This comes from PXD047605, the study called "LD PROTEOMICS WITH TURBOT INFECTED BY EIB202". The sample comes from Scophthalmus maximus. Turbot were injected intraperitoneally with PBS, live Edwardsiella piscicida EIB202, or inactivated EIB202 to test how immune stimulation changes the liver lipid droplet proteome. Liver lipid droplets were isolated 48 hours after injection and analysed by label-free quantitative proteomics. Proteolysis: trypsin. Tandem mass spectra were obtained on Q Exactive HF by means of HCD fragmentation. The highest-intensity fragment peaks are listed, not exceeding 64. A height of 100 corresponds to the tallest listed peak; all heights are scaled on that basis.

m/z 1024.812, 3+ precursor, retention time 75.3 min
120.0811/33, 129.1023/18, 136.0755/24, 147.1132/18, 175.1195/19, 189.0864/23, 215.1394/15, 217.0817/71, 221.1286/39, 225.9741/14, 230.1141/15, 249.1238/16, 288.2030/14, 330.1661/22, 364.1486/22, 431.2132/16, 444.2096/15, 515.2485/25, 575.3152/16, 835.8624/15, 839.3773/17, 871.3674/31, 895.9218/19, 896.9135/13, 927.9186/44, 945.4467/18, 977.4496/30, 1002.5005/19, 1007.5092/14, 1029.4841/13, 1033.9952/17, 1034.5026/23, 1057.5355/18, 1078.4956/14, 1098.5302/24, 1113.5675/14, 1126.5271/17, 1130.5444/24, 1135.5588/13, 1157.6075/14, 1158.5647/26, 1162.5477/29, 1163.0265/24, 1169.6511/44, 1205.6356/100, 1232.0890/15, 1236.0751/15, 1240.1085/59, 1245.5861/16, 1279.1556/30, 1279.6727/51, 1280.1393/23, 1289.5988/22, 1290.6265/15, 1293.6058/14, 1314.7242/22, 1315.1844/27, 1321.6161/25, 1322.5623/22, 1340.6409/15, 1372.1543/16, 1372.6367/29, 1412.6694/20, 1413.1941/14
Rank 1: SELTGNFEQLVIAM[+15.9949]MM[+15.9949]SPSHFDASELR (very low) / SELTGNFEQLVIAMM[+15.9949]M[+15.9949]SPSHFDASELR (very low) / SELTGNFEQLVIAM[+15.9949]M[+15.9949]MSPSHFDASELR (very low)
Same sequence; the site is what is uncertain.
Neutral mass: 3071.414 Da
Ions assigned (best match): {"y1": 175.1195, "y2": 288.2030, "y5": 575.3152, "y10": 1158.5647, "y11": 1245.5861, "y14^2+": 835.8624, "y15^2+": 871.3674, "y16^2+": 927.9186, "y17^2+": 977.4496, "y18^2+": 1033.9952, "y20^2+": 1162.5477, "y21^2+": 1236.0751, "y23^2+": 1321.6161, "y24^2+": 1372.1543, "b2": 217.0817, "b3": 330.1661, "b4": 431.2132, "y15-64^2+": 839.3773, "y16-64^2+": 895.9218, "y17-64^2+": 945.4467, "y20-64^2+": 1130.5444, "a2": 189.0864, "immonium F": 120.0811, "y18^2+ 13C": 1034.5026}